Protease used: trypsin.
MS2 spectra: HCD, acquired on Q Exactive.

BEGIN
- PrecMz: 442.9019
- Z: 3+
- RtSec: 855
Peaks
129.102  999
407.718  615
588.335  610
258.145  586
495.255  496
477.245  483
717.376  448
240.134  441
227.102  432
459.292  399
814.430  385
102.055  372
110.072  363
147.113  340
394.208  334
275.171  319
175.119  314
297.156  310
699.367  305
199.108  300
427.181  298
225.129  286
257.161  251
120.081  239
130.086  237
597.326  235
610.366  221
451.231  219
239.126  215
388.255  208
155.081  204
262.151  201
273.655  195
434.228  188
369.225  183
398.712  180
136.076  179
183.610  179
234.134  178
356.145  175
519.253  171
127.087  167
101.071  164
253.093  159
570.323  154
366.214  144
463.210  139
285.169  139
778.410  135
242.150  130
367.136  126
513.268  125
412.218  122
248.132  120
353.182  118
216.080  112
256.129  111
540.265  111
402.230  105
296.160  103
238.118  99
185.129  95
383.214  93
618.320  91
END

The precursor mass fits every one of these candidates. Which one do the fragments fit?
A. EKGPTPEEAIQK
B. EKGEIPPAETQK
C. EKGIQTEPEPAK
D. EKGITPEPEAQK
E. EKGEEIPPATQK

A; EKGPTPEEAIQK.

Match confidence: 99%
Annotated peaks: 101.071 [Q immonium], 102.055 [a1], 127.087 [int(GP-28)], 129.102 [y1-18], 130.086 [y1-17], 147.113 [y1], 155.081 [int(GP)], 185.129 [int(AI)], 199.108 [int(PT)], 227.102 [int(PE)], 238.118 [int(GPT-18)], 240.134 [b2-18], 242.150 [int(IQ)], 248.132 [b5-18(2+)], 256.129 [int(GPT)], 257.161 [y2-18], 258.145 [b2], 275.171 [y2], 296.160 [int(PTP)], 297.156 [b3-18], 353.182 [int(GPTP)], 356.145 [int(PEE)], 388.255 [y3], 394.208 [b4-18], 398.712 [y7-18(2+)], 407.718 [y7(2+)], 412.218 [b4], 427.181 [int(PEEA)], 459.292 [y4], 495.255 [b5-18], 513.268 [b5], 540.265 [int(PEEAI)], 570.323 [y5-18], 588.335 [y5], 699.367 [y6-18], 717.376 [y6], 814.430 [y7]